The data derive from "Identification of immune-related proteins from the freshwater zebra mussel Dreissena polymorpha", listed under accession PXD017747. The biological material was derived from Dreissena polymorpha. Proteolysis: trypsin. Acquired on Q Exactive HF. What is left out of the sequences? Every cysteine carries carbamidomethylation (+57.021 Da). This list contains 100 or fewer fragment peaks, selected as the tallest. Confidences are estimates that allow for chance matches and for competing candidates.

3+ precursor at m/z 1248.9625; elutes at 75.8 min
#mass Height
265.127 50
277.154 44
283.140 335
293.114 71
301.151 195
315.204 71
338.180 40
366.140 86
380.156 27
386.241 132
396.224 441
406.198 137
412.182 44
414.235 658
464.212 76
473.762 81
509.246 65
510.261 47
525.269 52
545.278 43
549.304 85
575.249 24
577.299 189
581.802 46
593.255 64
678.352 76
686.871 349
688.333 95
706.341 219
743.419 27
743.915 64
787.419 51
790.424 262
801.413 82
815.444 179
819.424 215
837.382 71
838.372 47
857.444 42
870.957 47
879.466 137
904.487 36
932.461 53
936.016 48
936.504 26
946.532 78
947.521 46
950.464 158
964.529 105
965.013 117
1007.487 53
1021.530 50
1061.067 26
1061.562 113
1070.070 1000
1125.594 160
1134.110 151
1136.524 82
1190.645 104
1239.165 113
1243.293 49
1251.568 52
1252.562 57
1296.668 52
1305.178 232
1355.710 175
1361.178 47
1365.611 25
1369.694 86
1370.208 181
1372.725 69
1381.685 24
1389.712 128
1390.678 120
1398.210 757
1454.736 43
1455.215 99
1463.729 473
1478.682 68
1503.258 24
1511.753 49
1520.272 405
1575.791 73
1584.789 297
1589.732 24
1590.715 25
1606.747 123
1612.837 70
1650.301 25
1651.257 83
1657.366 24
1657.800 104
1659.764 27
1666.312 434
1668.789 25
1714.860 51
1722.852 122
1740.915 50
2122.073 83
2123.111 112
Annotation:
y2 +YR 338.180
y4 +GN 509.246
y7 +PAL 790.424
y8 +R 946.532
y8²⁺ 473.762
y10²⁺ +SE 581.802
y12 +PL 1372.725
y12²⁺ 686.871
y13²⁺ +L 743.419
y15²⁺ +GS 815.444
y16²⁺ +Q 879.466
y17²⁺ +I 936.016
y18²⁺ +G 964.529
y19²⁺ +N 1021.530
y20²⁺ +P 1070.070
y21²⁺ +Q 1134.110
y22²⁺ +L 1190.645
y24²⁺ +DN 1305.178
y25²⁺ +E 1369.694
y26²⁺ +G 1398.210
y27²⁺ +M 1463.729
y28²⁺ +L 1520.272
y29²⁺ +E 1584.789
y30²⁺ +Y 1666.312
y31²⁺ +I 1722.852
b3 +GDK 301.151
b4 +I 414.235
b5 +Y 577.299
b6 +E 706.341
b7 +L 819.424
b8 +M 950.464
b9 +G 1007.487
b10 +E 1136.524
b11 +D 1251.568
b12 +N 1365.611
b13 +L 1478.682
b14 +Q 1606.747
y12-NH3 1355.710
y12-NH3²⁺ 678.352
y15-NH3 1612.837
y16-NH3 1740.915
y16-NH3²⁺ 870.957
y20-NH3 2122.073
y20-H2O²⁺ 1061.067
y20-NH3²⁺ 1061.562
y21-NH3²⁺ 1125.594
y23-NH3²⁺ 1239.165
y24-NH3²⁺ 1296.668
y25-NH3²⁺ 1361.178
y26-NH3²⁺ 1389.712
y27-H2O²⁺ 1454.736
y27-NH3²⁺ 1455.215
y28-NH3²⁺ 1511.753
y29-H2O²⁺ 1575.791
y30-NH3²⁺ 1657.800
b3-H2O 283.140
b4-H2O 396.224
b6-H2O 688.333
b7-H2O 801.413
b8-H2O 932.461
b14-NH3 1589.732
a4 386.241
a5 549.304
prec-NH3³⁺ 1243.293
internal IY 277.154
internal YE 293.114
internal IYE 406.198
b11 isotope 1252.562
Best match: GDKIYELMGEDNLQPNGIQGSLPLSERPALGNYR 99%
Monoisotopic mass: 3743.8577 Da
Mass error: +2.1 ppm
Explained intensity: 86%
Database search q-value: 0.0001
Measured neutral mass: 3743.866 Da
Order taken from the database: G1-K3, G20-S21, P23-L24, S25-E26, P28-L30, G31-N32, Y33-R34